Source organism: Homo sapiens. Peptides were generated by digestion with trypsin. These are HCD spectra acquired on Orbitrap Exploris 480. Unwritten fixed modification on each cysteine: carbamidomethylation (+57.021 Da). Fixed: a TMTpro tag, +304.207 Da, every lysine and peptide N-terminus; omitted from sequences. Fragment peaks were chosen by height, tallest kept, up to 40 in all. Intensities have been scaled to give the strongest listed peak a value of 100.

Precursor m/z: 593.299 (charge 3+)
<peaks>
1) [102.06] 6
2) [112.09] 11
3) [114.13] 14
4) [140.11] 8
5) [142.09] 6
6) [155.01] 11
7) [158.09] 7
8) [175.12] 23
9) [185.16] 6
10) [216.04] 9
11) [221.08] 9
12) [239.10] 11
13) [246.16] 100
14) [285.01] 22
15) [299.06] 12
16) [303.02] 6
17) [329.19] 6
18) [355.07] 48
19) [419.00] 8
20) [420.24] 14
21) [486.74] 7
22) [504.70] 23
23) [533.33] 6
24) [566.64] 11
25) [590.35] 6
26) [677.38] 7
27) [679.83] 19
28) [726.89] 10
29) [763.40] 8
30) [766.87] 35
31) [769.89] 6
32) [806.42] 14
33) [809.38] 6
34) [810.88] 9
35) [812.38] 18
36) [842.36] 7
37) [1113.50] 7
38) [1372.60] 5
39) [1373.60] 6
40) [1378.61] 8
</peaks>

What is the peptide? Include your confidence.
DLGSELVRY(+79.97)DAR
Match confidence: confident
Also possible: none close

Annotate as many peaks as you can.
102.06 [imm(E)], 112.09 [imm(R-NH3)], 158.09 [y1-NH3], 175.12 [y1], 216.04 [imm(Y(ph))], 246.16 [y2], 420.24 [b1], 486.74 [y7^2+], 533.33 [b2], 590.35 [b3], 677.38 [b4], 679.83 [y11^2+], 766.87 [b10^2+], 806.42 [b5], 842.36 [y6-NH3]

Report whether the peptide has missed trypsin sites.
1 in total, after R8.

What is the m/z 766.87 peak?
The ion b10^2+ gives the peak at m/z 766.87; it corresponds to the first 10 residues (DLGSELVRYD), charge 2+.

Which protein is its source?
Hepatocyte growth factor receptor (MET, P08581), residues 963 to 974.

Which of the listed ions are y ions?
y1, y2, y7 and y11.